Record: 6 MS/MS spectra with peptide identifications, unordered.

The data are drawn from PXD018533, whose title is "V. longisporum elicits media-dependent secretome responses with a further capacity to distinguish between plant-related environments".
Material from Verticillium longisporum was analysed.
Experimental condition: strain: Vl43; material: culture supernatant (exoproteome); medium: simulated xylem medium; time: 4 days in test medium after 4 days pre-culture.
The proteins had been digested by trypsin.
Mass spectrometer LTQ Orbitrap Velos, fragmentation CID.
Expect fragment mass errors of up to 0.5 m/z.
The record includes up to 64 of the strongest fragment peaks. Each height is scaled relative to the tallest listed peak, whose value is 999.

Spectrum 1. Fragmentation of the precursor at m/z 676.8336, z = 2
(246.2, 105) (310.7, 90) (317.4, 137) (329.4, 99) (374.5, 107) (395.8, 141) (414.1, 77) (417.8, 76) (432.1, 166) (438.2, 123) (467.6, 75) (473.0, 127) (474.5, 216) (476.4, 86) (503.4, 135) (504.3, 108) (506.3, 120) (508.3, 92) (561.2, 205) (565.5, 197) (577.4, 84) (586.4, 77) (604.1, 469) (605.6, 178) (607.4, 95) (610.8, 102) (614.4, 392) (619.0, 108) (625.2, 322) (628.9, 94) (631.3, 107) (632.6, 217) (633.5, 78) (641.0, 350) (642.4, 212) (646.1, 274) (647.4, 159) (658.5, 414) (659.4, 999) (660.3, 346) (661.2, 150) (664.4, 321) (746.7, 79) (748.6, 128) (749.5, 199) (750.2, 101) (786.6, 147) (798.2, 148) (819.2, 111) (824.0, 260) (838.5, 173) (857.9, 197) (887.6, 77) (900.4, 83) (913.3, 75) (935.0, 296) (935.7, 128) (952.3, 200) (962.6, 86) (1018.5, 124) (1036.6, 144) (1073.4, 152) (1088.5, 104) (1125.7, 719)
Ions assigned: 246.2 y2 | 317.4 y3 | 604.1 y5 | 1125.7 y10 | 506.3 b4 | 607.4 b5 | 586.4 y5-H2O | 1018.5 b9-H2O
Sequences that fit: {"NIDYTAAWTAAR": "near certain, 99%"}
Monoisotopic mass: 1351.6521 Da; Matched intensity: 16%; Backbone bonds with an ion: 6 of 11; Measured neutral mass: 1351.653 Da

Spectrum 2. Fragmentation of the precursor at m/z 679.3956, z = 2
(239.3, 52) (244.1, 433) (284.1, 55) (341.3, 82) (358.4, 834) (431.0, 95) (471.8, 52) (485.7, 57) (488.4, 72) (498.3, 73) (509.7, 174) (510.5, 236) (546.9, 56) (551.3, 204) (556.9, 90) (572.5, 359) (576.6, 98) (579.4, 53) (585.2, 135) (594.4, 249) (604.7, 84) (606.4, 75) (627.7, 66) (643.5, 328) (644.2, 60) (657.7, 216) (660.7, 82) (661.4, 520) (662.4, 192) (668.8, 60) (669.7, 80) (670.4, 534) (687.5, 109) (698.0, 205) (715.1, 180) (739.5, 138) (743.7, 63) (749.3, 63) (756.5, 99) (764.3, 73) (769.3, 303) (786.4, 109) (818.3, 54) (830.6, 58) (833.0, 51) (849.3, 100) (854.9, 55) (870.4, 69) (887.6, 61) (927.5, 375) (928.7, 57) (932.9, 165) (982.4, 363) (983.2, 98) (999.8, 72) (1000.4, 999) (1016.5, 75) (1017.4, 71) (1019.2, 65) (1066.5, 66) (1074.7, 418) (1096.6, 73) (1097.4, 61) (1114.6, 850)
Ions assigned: 244.1 y2 | 358.4 y3 | 572.5 y5 | 643.5 y6 | 756.5 y7 | 927.5 y9 | 1074.7 y10 | 594.4 y11 2+ | 284.1 b3 | 431.0 b4 | 488.4 b5 | 786.4 b8 | 887.6 b9 | 1000.4 b10 | 1114.6 b11 | 341.3 y3-NH3 | 739.5 y7-NH3 | 585.2 b6-NH3 | 1096.6 b11-H2O | 687.5 a7 | 670.4 precursor-H2O 2+ | 928.7 y9 isotope | 1097.4 b11-H2O isotope
Sequences that fit: {"GIIFGNLATLNPK": "near certain, 99%"}
Monoisotopic mass: 1356.7765 Da; Matched intensity: 57%; Backbone bonds with an ion: 10 of 12; Measured neutral mass: 1356.777 Da

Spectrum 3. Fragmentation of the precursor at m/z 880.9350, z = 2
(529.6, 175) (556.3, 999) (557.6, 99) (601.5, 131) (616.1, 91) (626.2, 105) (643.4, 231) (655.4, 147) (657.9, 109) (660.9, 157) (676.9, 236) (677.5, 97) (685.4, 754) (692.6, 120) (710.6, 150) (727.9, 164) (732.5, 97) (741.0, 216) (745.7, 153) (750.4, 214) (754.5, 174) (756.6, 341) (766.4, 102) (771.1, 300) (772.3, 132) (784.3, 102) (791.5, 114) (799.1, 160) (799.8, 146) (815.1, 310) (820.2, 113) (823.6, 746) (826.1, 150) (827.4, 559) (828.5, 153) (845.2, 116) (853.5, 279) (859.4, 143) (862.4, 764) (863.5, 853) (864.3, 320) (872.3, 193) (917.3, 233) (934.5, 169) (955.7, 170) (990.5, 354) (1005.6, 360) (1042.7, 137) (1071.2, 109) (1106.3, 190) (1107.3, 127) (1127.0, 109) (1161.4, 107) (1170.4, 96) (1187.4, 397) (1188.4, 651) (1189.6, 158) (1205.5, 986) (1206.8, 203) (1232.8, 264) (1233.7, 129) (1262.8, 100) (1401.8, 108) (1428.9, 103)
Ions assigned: 556.3 y6 | 655.4 y7 | 756.6 y8 | 827.4 y9 | 990.5 y10 | 1232.8 y12 | 685.4 y13 2+ | 823.6 y15 2+ | 643.4 b5 | 771.1 b6 | 934.5 b7 | 1005.6 b8 | 1106.3 b9 | 1205.5 b10 | 626.2 b5-NH3 | 917.3 b7-NH3 | 828.5 y9 isotope | 1107.3 b9 isotope | 1233.7 y12 isotope
Sequences that fit: {"DFEHNQYATVPVAAAK": "near certain, 99%"}
Monoisotopic mass: 1759.8529 Da; Matched intensity: 45%; Backbone bonds with an ion: 9 of 15; Measured neutral mass: 1759.855 Da

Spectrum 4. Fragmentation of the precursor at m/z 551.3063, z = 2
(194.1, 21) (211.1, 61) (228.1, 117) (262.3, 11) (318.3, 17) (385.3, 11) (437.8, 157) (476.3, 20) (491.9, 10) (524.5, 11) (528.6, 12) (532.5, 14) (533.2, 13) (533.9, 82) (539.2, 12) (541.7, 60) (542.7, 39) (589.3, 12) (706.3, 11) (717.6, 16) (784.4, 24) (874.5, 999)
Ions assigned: 874.5 y8 | 437.8 y8 2+ | 228.1 b2 | 784.4 b7 | 211.1 b2-NH3
Sequences that fit: {"VQPAQFIGNK": "very likely, 90%"}
Monoisotopic mass: 1100.5978 Da; Matched intensity: 78%; Backbone bonds with an ion: 2 of 9; Measured neutral mass: 1100.598 Da

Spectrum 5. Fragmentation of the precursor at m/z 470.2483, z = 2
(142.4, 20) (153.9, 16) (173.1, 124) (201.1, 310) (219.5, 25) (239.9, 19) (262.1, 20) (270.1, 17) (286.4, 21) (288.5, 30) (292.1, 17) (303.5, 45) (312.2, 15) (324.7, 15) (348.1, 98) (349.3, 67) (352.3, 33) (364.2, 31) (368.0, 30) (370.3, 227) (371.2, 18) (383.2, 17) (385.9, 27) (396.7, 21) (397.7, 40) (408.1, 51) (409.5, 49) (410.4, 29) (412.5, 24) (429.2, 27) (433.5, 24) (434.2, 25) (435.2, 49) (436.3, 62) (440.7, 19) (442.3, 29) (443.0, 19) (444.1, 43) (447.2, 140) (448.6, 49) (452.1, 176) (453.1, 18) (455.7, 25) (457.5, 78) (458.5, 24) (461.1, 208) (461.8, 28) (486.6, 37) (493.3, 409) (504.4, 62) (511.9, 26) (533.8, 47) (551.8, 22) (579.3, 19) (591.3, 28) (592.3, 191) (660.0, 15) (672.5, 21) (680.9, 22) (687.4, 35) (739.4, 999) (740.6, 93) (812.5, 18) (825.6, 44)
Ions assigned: 436.3 y4 | 493.3 y5 | 592.3 y6 | 739.4 y7 | 370.3 y7 2+ | 201.1 b2 | 348.1 b3 | 447.2 b4 | 504.4 b5 | 591.3 b6 | 173.1 a2 | 461.1 precursor-H2O 2+ | 740.6 y7 isotope
Sequences that fit: {"TVFVGSSSR": "near certain, 99%"}
Monoisotopic mass: 938.4821 Da; Matched intensity: 64%; Backbone bonds with an ion: 5 of 8; Measured neutral mass: 938.482 Da

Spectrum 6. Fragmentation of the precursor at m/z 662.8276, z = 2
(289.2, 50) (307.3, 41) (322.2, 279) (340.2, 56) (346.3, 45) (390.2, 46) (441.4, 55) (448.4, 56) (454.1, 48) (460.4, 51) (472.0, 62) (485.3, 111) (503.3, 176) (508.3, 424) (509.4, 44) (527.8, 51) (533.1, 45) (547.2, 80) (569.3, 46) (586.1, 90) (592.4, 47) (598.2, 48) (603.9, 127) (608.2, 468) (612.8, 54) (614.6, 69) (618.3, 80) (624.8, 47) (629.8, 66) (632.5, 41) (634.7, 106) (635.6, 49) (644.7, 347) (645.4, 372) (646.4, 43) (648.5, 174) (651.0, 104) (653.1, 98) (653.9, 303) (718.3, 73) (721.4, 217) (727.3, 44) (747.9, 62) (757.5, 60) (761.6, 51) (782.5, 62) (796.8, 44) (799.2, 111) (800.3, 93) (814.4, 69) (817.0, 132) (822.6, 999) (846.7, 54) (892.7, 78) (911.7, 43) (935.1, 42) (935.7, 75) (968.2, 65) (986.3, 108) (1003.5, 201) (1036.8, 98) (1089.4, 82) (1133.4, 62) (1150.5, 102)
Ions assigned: 322.2 y2 | 508.3 y3 | 721.4 y5 | 822.6 y6 | 935.7 y7 | 1036.8 y8 | 634.7 y10 2+ | 289.2 b3 | 390.2 b4 | 503.3 b5 | 718.3 b7 | 1003.5 b9 | 1150.5 b10 | 485.3 b5-H2O | 1133.4 b10-NH3 | 653.9 precursor-H2O 2+ | 509.4 y3 isotope
Sequences that fit: {"GAC[Carbamidomethyl]TLTNVWFR": "near certain, 99%"}
Monoisotopic mass: 1323.6394 Da; Matched intensity: 45%; Backbone bonds with an ion: 9 of 10; Measured neutral mass: 1323.641 Da